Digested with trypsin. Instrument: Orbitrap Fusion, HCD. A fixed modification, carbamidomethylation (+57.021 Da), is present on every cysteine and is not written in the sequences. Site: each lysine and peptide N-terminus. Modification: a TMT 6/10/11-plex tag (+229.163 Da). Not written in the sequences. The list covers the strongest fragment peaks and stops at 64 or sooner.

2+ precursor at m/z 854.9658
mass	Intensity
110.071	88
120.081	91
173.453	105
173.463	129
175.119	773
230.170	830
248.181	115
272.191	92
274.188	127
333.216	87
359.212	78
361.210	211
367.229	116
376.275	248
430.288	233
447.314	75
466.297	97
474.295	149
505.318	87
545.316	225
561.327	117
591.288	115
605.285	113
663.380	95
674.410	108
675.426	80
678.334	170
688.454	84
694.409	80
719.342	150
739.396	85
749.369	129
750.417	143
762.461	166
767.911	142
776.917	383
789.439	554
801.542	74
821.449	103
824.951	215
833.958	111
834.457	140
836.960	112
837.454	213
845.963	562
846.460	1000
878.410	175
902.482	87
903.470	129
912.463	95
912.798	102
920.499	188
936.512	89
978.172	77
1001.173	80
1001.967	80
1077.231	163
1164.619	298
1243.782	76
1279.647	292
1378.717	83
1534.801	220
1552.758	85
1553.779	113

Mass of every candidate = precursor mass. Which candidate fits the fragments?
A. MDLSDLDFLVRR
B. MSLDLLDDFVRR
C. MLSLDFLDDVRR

Answer: C, MLSLDFLDDVRR. b and y ions that find a matching peak: 7 for A, 10 for B and 15 for C.

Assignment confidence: confident
Matched peaks: F immonium = 120.081; y_1 = 175.119; whole tag = 230.170; a_1 = 333.216; b_1 = 361.210; y_3 = 430.288; b_2 = 474.295; y_4 = 545.316; b_3 = 561.327; b_4 = 674.410; b_11(2+) = 767.911; b_5 = 789.439; prec-H2O(2+) = 845.963; prec-NH3(2+) = 846.460; y_7-H2O = 902.482; y_7-NH3 = 903.470; y_7 = 920.499; b_6 = 936.512; b_8 = 1164.619; b_9 = 1279.647; b_10 = 1378.717; b_11 = 1534.801
Likely interfering peptide: HVLDTLIQLAK (2+, m/z 855.04): y_1 = 376.275; y_2 = 447.314; b_2 = 466.297; y_4 = 688.454; b_4 = 694.409; y_5 = 801.542; y_9 = 1243.782